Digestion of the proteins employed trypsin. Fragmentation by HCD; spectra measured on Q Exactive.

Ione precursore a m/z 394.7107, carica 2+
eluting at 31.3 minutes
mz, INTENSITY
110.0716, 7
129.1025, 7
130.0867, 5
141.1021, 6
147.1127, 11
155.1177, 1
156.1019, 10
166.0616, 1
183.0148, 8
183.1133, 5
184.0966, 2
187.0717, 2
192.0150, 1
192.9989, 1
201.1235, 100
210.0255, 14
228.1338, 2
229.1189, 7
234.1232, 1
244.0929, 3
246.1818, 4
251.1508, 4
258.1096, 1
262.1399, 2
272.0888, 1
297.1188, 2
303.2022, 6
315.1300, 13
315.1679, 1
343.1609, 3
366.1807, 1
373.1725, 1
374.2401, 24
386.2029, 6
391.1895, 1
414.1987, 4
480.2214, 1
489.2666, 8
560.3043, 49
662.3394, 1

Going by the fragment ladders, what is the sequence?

Precursor at m/z 394.7107 and 2+, hence neutral mass 787.407 Da.

Stepping through the y ions from the C-terminus, beginning from water plus a proton (19.018):
y1 147.1127: +128.0949 = K
y2 246.1818: +99.0691 = V
y3 303.2022: +57.0204 = G
y4 374.2401: +71.0379 = A
y5 489.2666: +115.0265 = D
y6 560.3043: +71.0377 = A
Subtract the last y ion from the whole peptide (MH+): 228.11 = a gap that fits D + L/I, or E + V, or M + P (order open)

Result: [gap 228.11]ADAGVK, incomplete where a mass is shown.

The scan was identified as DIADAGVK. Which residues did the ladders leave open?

The gap of 228.11 is DI, calculated 228.111.
The whole peptide comes to 787.408 Da, against 787.407 measured.

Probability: 0.99
Fragment assignments: y1-H2O (129.1025); y1-NH3 (130.0867); y1 (147.1127); internal-AD (187.0717); a2 (201.1235); internal-AGV (228.1338); b2 (229.1189); internal-DAG (244.0929); y2 (246.1818); internal-ADA (258.1096); y3 (303.2022); internal-ADAG (315.1300); internal-DAGV (343.1609); y4 (374.2401); y5 (489.2666); y6 (560.3043)